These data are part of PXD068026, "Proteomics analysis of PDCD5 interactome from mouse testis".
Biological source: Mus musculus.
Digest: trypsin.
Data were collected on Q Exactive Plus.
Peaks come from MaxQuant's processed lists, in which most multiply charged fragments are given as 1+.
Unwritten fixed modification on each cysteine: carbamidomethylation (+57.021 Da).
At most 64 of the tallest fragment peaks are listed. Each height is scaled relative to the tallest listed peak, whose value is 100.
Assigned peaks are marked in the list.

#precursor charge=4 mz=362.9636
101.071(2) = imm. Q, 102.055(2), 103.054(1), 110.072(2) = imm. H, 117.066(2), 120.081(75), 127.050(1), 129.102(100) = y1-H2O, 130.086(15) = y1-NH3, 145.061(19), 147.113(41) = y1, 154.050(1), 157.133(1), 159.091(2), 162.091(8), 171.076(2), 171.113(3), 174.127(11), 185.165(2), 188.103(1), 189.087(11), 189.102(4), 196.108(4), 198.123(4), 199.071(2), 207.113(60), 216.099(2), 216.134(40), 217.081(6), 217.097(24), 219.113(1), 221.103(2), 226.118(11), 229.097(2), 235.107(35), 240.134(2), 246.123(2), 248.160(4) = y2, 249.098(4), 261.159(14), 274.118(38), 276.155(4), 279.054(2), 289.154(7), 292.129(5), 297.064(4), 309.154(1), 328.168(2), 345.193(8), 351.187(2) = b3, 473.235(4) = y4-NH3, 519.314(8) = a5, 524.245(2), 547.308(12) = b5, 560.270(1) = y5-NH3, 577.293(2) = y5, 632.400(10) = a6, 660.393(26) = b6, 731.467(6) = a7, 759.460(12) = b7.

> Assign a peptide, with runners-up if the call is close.
GHRPVLVLSQNTK (confidence 0.99)